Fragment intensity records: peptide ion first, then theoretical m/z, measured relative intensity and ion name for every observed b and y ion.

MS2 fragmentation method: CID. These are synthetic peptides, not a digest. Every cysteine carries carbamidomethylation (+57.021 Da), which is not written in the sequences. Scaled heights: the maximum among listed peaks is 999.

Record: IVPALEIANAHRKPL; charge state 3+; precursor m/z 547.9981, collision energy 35
213.16 999 b2
229.15 24 y2
257.18 3 y4²⁺
310.21 9 b3
325.71 10 y5²⁺
357.25 3 y3
361.23 5 y6²⁺
381.25 20 b4
418.25 19 y7²⁺
453.77 35 y8²⁺
494.33 34 b5
510.31 180 y9²⁺
513.35 17 y4
574.83 111 y10²⁺
623.38 26 b6
631.37 159 y11²⁺
643.37 10 b12²⁺
650.41 9 y5
666.89 105 y12²⁺
707.42 51 b13²⁺
721.45 5 y6
736.46 22 b7
764.95 92 y14²⁺
807.50 7 b8
835.49 5 y7
906.53 2 y8

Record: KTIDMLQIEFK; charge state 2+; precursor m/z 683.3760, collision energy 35
230.15 52 b2
294.18 341 y2
295.15 55 b5²⁺
343.23 69 b3
423.22 142 y3
458.26 379 b4
472.27 17 b8²⁺
512.26 22 y8²⁺
536.31 278 y4
568.80 53 y9²⁺
589.30 173 b5
610.32 115 b10²⁺
619.33 129 y10²⁺
664.37 301 y5
702.39 191 b6
777.45 321 y6
830.44 225 b7
908.49 821 y7
943.53 211 b8
1023.52 487 y8
1072.57 793 b9
1136.60 578 y9
1219.64 350 b10
1237.65 999 y10

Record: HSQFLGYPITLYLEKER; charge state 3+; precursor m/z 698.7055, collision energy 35
225.10 116 b2
250.62 8 b4²⁺
304.16 85 y2
307.16 10 b5²⁺
337.70 34 y5²⁺
353.16 48 b3
417.20 92 b7²⁺
419.23 145 y6²⁺
432.26 274 y3
465.73 109 b8²⁺
475.77 79 y7²⁺
500.23 121 b4
522.27 32 b9²⁺
526.29 297 y8²⁺
561.30 448 y4
572.79 127 b10²⁺
582.83 17 y9²⁺
613.31 197 b5
629.33 58 b11²⁺
631.36 867 y10²⁺
670.33 328 b6
674.38 581 y5
710.87 48 b12²⁺
712.89 104 y11²⁺
741.40 424 y12²⁺
767.41 22 b13²⁺
797.95 352 y13²⁺
831.93 24 b14²⁺
833.39 963 b7
837.45 862 y6
871.48 471 y14²⁺
895.98 7 b15²⁺
930.45 8 b8
935.51 720 y15²⁺
950.53 340 y7
979.03 999 y16²⁺
1043.53 137 b9
1051.58 534 y8
1144.58 70 b10
1164.66 83 y9
1257.66 64 b11
1261.72 295 y10
1420.73 30 b12
1424.78 18 y11
1481.80 49 y12
1533.81 3 b13
1594.88 7 y13
1662.85 9 b14

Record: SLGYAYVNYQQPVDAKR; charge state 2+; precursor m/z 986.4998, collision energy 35
303.21 16 y2
374.25 255 y3
421.21 21 b4
471.26 20 y8²⁺
489.28 133 y4
492.25 36 b5
588.35 24 y5
655.31 68 b6
659.35 46 y11²⁺
685.40 999 y6
740.88 165 y12²⁺
754.38 134 b7
776.40 219 y13²⁺
813.46 298 y7
857.93 120 y14²⁺
868.42 102 b8
886.44 394 y15²⁺
899.44 39 b16²⁺
941.52 405 y8
1031.48 135 b9
1104.58 392 y9
1159.54 89 b10
1218.62 921 y10
1287.60 253 b11
1317.69 451 y11
1384.65 12 b12
1480.75 304 y12
1483.72 59 b13
1551.79 128 y13
1598.75 179 b14
1669.79 39 b15
1714.85 4 y14
1771.88 9 y15
1797.88 71 b16

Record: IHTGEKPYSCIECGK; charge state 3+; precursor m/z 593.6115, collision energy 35
182.59 1 y3²⁺
204.13 5 y2
205.11 3 b4²⁺
251.15 242 b2
269.63 2 b5²⁺
303.65 1 y5²⁺
352.20 31 b3
364.16 41 y3
382.21 3 b7²⁺
383.66 8 y6²⁺
409.22 2 b4
427.18 4 y7²⁺
463.74 11 b8²⁺
493.21 27 y4
507.26 8 b9²⁺
538.26 11 b5
557.24 83 y9²⁺
606.29 21 y5
621.29 30 y10²⁺
643.81 11 b11²⁺
666.36 9 b6
685.81 7 y11²⁺
708.33 13 b12²⁺
714.32 284 y12²⁺
763.41 5 b7
764.84 999 y13²⁺
766.32 50 y6
816.86 29 b14²⁺
833.37 12 y14²⁺
853.35 30 y7
926.47 5 b8
1013.51 1 b9
1016.42 7 y8
1113.47 59 y9
1241.57 3 y10
1427.63 1 y12

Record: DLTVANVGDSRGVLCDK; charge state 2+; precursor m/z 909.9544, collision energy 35
262.14 7 y2
330.17 41 b3
422.17 83 y3
429.23 35 b4
500.27 98 b5
525.26 23 y9²⁺
535.25 115 y4
593.30 17 b12²⁺
603.30 13 y11²⁺
614.31 21 b6
634.32 29 y5
660.32 94 y12²⁺
691.34 68 y6
695.84 178 y13²⁺
699.37 21 b14²⁺
713.38 135 b7
745.38 144 y14²⁺
770.40 30 b8
779.39 76 b15²⁺
795.90 453 y15²⁺
836.90 57 b16²⁺
847.45 124 y7
852.44 999 y16²⁺
885.43 117 b9
934.48 677 y8
972.46 18 b10
1049.50 73 y9
1106.53 376 y10
1128.56 48 b11
1185.59 26 b12
1205.59 108 y11
1284.65 112 b13
1319.64 176 y12
1390.67 164 y13
1397.74 131 b14
1489.74 51 y14
1557.77 38 b15
1590.79 5 y15
1672.80 79 b16

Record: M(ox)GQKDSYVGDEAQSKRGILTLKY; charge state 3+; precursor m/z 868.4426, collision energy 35
310.18 156 y2
319.20 3 y5²⁺
332.14 1 b6²⁺
333.12 84 b3
404.25 2 y7²⁺
423.26 75 y3
461.22 32 b4
463.21 13 b8²⁺
482.30 45 y8²⁺
524.31 82 y4
546.35 20 y9²⁺
549.23 51 b10²⁺
576.24 118 b5
613.75 50 b11²⁺
637.39 87 y5
649.27 58 b12²⁺
689.41 245 y12²⁺
713.30 59 b13²⁺
750.48 130 y6
753.94 719 y13²⁺
756.82 82 b14²⁺
807.50 64 y7
811.45 43 y14²⁺
820.86 30 b15²⁺
826.34 174 b7
839.96 382 y15²⁺
889.49 179 y16²⁺
898.92 75 b16²⁺
925.41 225 b8
927.43 48 b17²⁺
963.60 91 y8
971.03 123 y17²⁺
982.43 93 b9
983.97 199 b18²⁺
1014.54 624 y18²⁺
1040.51 512 b19²⁺
1072.06 905 y19²⁺
1091.03 114 b20²⁺
1091.69 244 y9
1097.46 352 b10
1136.10 328 y20²⁺
1147.58 999 b21²⁺
1178.73 50 y10
1200.13 49 y21²⁺
1211.62 45 b22²⁺
1226.50 92 b11
1228.64 100 y22²⁺
1297.54 31 b12
1306.78 29 y11
1377.82 17 y12
1425.60 33 b13
1506.86 21 y13
1512.63 5 b14
1621.89 4 y14
1640.72 9 b15
1678.91 4 y15
1777.98 3 y16
1796.82 2 b16

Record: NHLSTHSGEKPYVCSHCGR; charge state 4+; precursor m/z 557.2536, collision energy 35
175.12 5 y1
183.10 1 b3²⁺
230.78 1 b6³⁺
232.14 11 y2
252.11 146 b2
259.44 1 y6³⁺
265.12 21 y4²⁺
277.14 2 b5²⁺
292.46 2 y7³⁺
308.63 17 y5²⁺
345.67 53 b6²⁺
364.51 5 b10³⁺
365.19 51 b3
379.16 9 y9³⁺
388.65 24 y6²⁺
389.19 36 b7²⁺
392.17 58 y3
396.86 1 b11³⁺
417.70 8 b8²⁺
421.86 16 y10³⁺
438.18 20 y7²⁺
451.22 21 b12³⁺
452.23 22 b4
464.88 40 y11³⁺
482.22 22 b9²⁺
484.24 51 b13³⁺
512.89 139 y13³⁺
519.72 37 y8²⁺
529.23 309 y4
537.58 135 b14³⁺
546.27 69 b10²⁺
558.58 3 y14³⁺
566.59 8 b15³⁺
568.24 167 y9²⁺
592.26 71 y15³⁺
594.79 3 b11²⁺
612.28 41 b16³⁺
616.26 92 y5
621.27 477 y16³⁺
632.29 40 y10²⁺
658.97 999 y17³⁺
665.62 4 b17³⁺
676.32 16 b12²⁺
684.63 16 b18³⁺
690.33 15 b6
696.81 21 y11²⁺
704.65 20 y18³⁺
725.32 146 y12²⁺
725.86 146 b13²⁺
768.84 278 y13²⁺
776.29 84 y6
777.36 32 b7
834.39 7 b8
837.37 7 y14²⁺
849.39 4 b15²⁺
875.36 21 y7
887.89 8 y15²⁺
963.43 9 b9
987.95 1 y17²⁺
997.93 1 b17²⁺
1026.44 3 b18²⁺
1038.42 3 y8
1135.48 25 y9
1263.57 1 y10

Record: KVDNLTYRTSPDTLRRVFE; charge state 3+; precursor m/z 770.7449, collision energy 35
228.17 8 b2
229.12 1 b4²⁺
295.13 25 y2
336.19 1 b6²⁺
343.20 66 b3
353.70 7 y5²⁺
394.20 4 y3
410.25 32 y6²⁺
457.24 7 b4
460.77 999 y7²⁺
495.77 15 b8²⁺
518.28 14 y8²⁺
546.30 5 b9²⁺
550.30 53 y4
566.81 59 y9²⁺
570.32 19 b5
589.81 24 b10²⁺
610.33 33 y10²⁺
638.34 18 b11²⁺
660.85 82 y11²⁺
671.37 15 b6
706.40 59 y5
738.90 38 y12²⁺
802.92 31 b14²⁺
819.48 15 y6
820.43 25 y13²⁺
834.44 5 b7
870.96 43 y14²⁺
880.97 22 b15²⁺
920.53 74 y7
927.50 17 y15²⁺
984.52 219 y16²⁺
990.54 31 b8
1008.55 23 b17²⁺
1035.56 14 y8
1042.03 128 y17²⁺
1091.57 94 y18²⁺
1091.58 94 b9
1132.61 11 y9
1178.62 16 b10
1219.64 4 y10
1275.67 3 b11
1320.69 1 y11
1390.70 265 b12
1491.74 3 b13
1604.83 1 b14

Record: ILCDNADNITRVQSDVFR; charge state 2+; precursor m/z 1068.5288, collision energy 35
322.19 9 y2
387.21 6 b3
421.26 289 y3
502.23 5 b4
536.28 20 y4
554.30 7 y9²⁺
610.84 21 y10²⁺
616.28 18 b5
623.31 42 y5
643.81 7 b11²⁺
667.86 845 y11²⁺
687.31 16 b6
693.35 3 b12²⁺
725.38 38 y12²⁺
751.37 83 y6
757.38 9 b13²⁺
760.89 32 y13²⁺
800.89 23 b14²⁺
802.34 49 b7
817.92 999 y14²⁺
850.44 95 y7
858.40 31 b15²⁺
875.43 43 y15²⁺
907.94 7 b16²⁺
916.38 15 b8
955.44 57 y16²⁺
981.47 7 b17²⁺
1006.54 28 y8
1011.99 37 y17²⁺
1029.47 55 b9
1107.59 15 y9
1130.51 8 b10
1220.67 14 y10
1286.62 49 b11
1334.72 129 y11
1385.68 27 b12
1449.74 9 y12
1513.74 37 b13
1520.78 2 y13
1600.77 24 b14
1634.82 11 y14
1715.80 370 b15
1814.87 30 b16
1961.94 41 b17

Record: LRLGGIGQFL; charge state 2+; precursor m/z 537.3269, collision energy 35
249.16 1 b5²⁺
270.19 109 b2
279.17 439 y2
305.71 1 b6²⁺
334.22 8 b7²⁺
383.28 34 b3
398.25 93 b8²⁺
407.23 31 y3
440.30 48 b4
464.25 101 y4
471.78 999 b9²⁺
480.78 27 y9²⁺
497.32 44 b5
577.33 23 y5
610.40 384 b6
634.36 29 y6
667.42 85 b7
691.38 25 y7
795.48 718 b8
804.46 160 y8
942.55 103 b9
960.56 10 y9

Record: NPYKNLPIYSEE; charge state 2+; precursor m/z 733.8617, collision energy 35
212.10 13 b2
277.10 117 y2
364.14 246 y3
375.17 214 b3
414.22 9 b7²⁺
470.77 24 b8²⁺
503.26 146 b4
527.20 667 y4
552.30 221 b9²⁺
595.81 170 b10²⁺
617.30 105 b5
628.31 165 y10²⁺
640.28 62 y5
660.34 806 b11²⁺
676.84 622 y11²⁺
730.39 2 b6
737.34 62 y6
827.44 67 b7
850.42 93 y7
940.53 999 b8
964.46 111 y8
1092.56 255 y9
1103.59 904 b9
1190.62 282 b10
1255.62 98 y10
1319.66 32 b11
1352.67 2 y11

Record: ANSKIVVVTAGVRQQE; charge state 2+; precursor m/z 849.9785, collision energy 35
273.12 18 b3
276.12 14 y2
401.21 61 b4
404.18 26 y3
406.26 5 b8²⁺
492.30 17 b10²⁺
494.26 9 y9²⁺
514.30 359 b5
560.28 516 y4
570.34 15 b12²⁺
593.33 13 y11²⁺
613.37 401 b6
648.39 44 b13²⁺
649.88 14 y12²⁺
659.35 174 y5
712.42 534 b14²⁺
712.44 534 b7
716.37 874 y6
757.44 160 y14²⁺
776.45 715 b15²⁺
787.41 553 y7
811.50 512 b8
814.46 104 y15²⁺
888.45 999 y8
912.55 207 b9
983.59 316 b10
987.52 986 y9
1040.61 119 b11
1086.59 863 y10
1139.68 318 b12
1185.66 979 y11
1295.78 178 b13
1298.74 368 y12
1423.84 79 b14
1426.84 5 y13
1513.87 7 y14
1551.90 3 b15

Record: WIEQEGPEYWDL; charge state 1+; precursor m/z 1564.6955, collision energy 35
557.27 35 b4
596.27 50 y4
686.31 67 b5
725.31 23 y5
743.34 109 b6
822.37 427 y6
840.39 12 b7
879.39 646 y7
969.43 295 b8
1008.43 123 y8
1132.49 719 b9
1136.49 106 y9
1265.53 368 y10
1318.57 996 b10
1433.60 999 b11